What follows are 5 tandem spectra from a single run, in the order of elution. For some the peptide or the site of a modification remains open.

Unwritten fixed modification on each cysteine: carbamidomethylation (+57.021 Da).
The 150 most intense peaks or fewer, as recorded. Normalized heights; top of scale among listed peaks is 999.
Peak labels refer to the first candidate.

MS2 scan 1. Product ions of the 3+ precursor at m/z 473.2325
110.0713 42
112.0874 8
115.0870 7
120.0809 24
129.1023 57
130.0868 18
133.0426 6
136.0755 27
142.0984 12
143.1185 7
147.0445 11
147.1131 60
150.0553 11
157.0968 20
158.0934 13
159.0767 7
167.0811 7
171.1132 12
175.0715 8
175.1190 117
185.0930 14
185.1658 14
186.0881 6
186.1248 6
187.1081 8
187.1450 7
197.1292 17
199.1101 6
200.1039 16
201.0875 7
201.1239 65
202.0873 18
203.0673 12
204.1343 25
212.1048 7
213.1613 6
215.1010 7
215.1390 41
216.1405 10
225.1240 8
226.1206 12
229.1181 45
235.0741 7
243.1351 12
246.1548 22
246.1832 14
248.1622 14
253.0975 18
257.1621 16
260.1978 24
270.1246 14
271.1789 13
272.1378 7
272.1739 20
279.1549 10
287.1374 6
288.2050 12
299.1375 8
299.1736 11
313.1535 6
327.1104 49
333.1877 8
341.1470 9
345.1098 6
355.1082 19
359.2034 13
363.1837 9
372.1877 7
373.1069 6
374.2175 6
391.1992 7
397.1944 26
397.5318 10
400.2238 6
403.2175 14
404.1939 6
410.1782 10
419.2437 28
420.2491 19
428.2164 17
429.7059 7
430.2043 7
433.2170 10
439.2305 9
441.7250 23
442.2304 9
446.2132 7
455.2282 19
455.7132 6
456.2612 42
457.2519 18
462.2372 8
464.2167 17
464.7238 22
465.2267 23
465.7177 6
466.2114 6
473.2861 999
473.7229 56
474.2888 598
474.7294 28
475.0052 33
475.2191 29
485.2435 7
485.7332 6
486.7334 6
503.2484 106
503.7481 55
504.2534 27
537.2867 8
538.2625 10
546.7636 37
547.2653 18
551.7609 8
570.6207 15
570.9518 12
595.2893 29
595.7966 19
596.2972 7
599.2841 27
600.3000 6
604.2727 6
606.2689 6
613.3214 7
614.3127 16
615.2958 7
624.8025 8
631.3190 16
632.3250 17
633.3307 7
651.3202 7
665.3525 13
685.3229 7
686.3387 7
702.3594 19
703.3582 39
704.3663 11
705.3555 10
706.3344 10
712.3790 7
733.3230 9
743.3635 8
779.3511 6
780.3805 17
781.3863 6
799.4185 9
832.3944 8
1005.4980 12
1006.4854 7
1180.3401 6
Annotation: y(1) 175.1190 | y(8)^2+ 503.2484 | a(2) 201.1239 | y(8)^2+ isotope 503.7481 | b(2) 229.1181 | immonium H 110.0713 | y(9)^2+ 546.7636 | y(10)^2+ 595.2893 | y(8)^2+ 2nd isotope 504.2534 | y(10)^3+ 397.1944 | y(2) 272.1739 | y(10)^2+ isotope 595.7966 | y(9)^2+ isotope 547.2653 | y(6) 780.3805 | y(5) 665.3525 | y(1)-17 158.0934 | y(8) 1005.4980 | y(10)^3+ isotope 397.5318 | int PQD 341.1470 | immonium R-17 112.0874 | y(4) 537.2867 | y(10)^2+ 2nd isotope 596.2972 | y(7)-17^2+ 446.2132 | int SPQ 313.1535 | int PQDQH 606.2689 | y(3) 400.2238 | y(6) isotope 781.3863
Leading candidate: VEPSPQDQHQPR
Reliability: high, 99%
Modifications: none; Theoretical neutral mass: 1416.6746 Da; Share of listed intensity explained: 18%; Precursor neutral mass: 1416.676 Da

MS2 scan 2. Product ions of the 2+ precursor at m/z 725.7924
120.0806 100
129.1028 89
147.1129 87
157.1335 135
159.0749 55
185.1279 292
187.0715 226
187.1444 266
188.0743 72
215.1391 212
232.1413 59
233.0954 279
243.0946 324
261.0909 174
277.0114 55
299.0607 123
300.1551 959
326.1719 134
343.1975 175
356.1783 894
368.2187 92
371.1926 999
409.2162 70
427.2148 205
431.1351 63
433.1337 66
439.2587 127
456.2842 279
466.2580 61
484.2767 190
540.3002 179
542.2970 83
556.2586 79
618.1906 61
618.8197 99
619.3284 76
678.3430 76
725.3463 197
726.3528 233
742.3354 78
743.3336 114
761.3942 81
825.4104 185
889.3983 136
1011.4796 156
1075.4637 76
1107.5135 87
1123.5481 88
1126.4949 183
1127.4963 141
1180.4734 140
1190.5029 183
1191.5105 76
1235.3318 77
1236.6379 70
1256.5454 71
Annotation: a(2) 233.0954 | y(9)-64 1126.4949 | y(9) 1190.5029 | b(2) 261.0909 | y(9)-64 isotope 1127.4963 | y(6) 889.3983 | immonium F 120.0806 | y(4) 556.2586 | y(5) 742.3354 | y(9) isotope 1191.5105 | y(8) 1075.4637 | y(3) 409.2162 | b(4) 433.1337
Leading candidate: MEDGEFWM[Oxidation]SFR
Reliability: fairly high, 90%
Modifications: oxidation on M8; Theoretical neutral mass: 1449.5693 Da; Share of listed intensity explained: 17%; Precursor neutral mass: 1449.570 Da

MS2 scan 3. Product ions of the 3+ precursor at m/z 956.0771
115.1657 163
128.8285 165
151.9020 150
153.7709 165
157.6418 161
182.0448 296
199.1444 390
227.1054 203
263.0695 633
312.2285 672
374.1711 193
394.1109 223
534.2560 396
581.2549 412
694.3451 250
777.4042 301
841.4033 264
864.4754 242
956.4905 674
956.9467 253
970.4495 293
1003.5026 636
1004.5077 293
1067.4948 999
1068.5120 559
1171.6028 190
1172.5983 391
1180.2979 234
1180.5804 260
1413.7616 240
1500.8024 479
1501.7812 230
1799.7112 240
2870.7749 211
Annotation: y(9) 1067.4948 | y(9)-64 1003.5026 | b(2) 263.0695 | y(5) 581.2549 | y(9)^2+ 534.2560 | y(7)-64 777.4042 | y(9)-64 isotope 1004.5077 | y(8) 970.4495 | y(7) 841.4033 | y(6) 694.3451 | b(16) 1799.7112 | b(3) 394.1109 | int FPE 374.1711
Leading candidate: DM[Oxidation]MSEIDRDGNGTVDFPEFLGMM[Oxidation]AR
Reliability: low, 45%
Other candidates: DM[Oxidation]MSEIDRDGNGTVDFPEFLGM[Oxidation]MAR [low, 40%]
The fragments leave the site open.
Precursor neutral mass: 2865.209 Da

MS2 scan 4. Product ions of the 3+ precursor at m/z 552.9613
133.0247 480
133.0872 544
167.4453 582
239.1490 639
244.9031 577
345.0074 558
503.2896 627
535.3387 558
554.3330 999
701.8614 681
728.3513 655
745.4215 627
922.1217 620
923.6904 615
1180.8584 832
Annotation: b(6) 728.3513 | y(7) 745.4215 | y(5) 503.2896
Leading candidate: ELQDLELALEGALDK
Reliability: low, 60%
Precursor neutral mass: 1655.862 Da

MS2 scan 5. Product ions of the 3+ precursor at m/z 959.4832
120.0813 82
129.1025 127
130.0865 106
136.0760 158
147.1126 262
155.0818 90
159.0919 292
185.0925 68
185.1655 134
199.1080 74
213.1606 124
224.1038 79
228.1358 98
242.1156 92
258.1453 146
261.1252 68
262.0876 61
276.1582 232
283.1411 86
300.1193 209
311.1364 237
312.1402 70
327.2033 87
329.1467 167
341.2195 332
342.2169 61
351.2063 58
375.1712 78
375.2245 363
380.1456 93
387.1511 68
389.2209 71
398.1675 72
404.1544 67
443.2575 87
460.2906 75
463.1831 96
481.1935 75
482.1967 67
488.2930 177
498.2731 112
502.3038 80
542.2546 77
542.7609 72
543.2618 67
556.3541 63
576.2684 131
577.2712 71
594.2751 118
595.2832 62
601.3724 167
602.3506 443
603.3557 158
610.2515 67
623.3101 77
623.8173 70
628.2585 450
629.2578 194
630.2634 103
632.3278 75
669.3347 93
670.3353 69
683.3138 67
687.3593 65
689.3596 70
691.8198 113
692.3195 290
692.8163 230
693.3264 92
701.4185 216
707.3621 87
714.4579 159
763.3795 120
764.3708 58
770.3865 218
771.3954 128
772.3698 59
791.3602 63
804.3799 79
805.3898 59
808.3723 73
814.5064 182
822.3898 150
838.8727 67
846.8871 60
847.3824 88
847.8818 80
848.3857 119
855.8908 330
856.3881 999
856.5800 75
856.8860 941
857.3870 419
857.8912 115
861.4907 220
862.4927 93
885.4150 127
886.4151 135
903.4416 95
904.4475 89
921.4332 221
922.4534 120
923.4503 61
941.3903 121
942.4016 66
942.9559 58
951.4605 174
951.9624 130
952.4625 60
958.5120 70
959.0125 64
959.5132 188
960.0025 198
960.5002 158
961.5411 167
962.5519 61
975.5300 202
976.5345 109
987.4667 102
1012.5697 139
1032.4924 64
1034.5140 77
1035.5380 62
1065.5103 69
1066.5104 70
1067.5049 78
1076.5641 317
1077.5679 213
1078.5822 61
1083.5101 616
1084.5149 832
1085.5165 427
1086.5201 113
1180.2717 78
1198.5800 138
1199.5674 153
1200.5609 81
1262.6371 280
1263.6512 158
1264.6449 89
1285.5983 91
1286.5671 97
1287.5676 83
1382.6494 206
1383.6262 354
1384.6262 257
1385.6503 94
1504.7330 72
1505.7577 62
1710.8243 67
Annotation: y(5) 602.3506 | y(3) 375.2245 | b(3) 341.2195 | y(9) 1076.5641 | immonium W 159.0919 | y(10) 1262.6371 | y(1) 147.1126 | y(2) 276.1582 | b(7) 861.4907 | y(6) 701.4185 | y(9) isotope 1077.5679 | b(8) 975.5300 | y(7) 814.5064 | b(4) 488.2930 | y(17)^2+ 951.4605 | y(8) 961.5411 | b(5) 601.3724 | b(6) 714.4579 | y(10) isotope 1263.6512 | y(5) isotope 603.3557 | y(2)-18 258.1453 | y(9)-64 1012.5697 | a(2) 185.1655 | y(17)^2+ isotope 951.9624 | y(1)-18 129.1025 | b(2) 213.1606 | b(8) isotope 976.5345 | y(1)-17 130.0865 | b(7) isotope 862.4927 | y(10) 2nd isotope 1264.6449 | int LVN 327.2033 | int NPA 283.1411 | immonium F 120.0813 | int QFLL 502.3038 | int LM[Oxidation]N 375.1712 | y(10)-17^2+ 623.3101 | a(4) 460.2906 | int PAND 398.1675 | y(13) 1504.7330 | int QFL 389.2209 | y(10)-17^2+ isotope 623.8173 | y(8) isotope 962.5519 | y(17)^2+ 2nd isotope 952.4625 | y(17)-17^2+ 942.9559
Leading candidate: LVQFLLM[Oxidation]NPANDGGQWDM[Oxidation]LVNIVEK
Reliability: high, 99%
Modifications: oxidation on M7 and oxidation on M18; Theoretical neutral mass: 2875.4248 Da; Share of listed intensity explained: 31%; Precursor neutral mass: 2875.428 Da
Likely also present: TDYTLLDVLEPGSSPSDPTDTGNFGFK (3+, m/z 958.45): y(3) 351.2063 | b(3) 380.1456 | b(4) 481.1935 | y(4) 498.2731 | b(5) 594.2751 | y(6) 669.3347 | b(6) 707.3621 | y(7) 770.3865 | b(7) 822.3898 | y(8) 885.4150 | y(10) 1083.5101

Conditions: Source organism: Homo sapiens. 4-mm lesional hand skin biopsies (or serum); trypsin digestion; label-free shotgun LC-MS/MS on an Orbitrap Exploris 480. Experimental condition: material: skin. Proteins were proteolysed with trypsin. Instrument used: Orbitrap Exploris 480. Fragmentation used: HCD.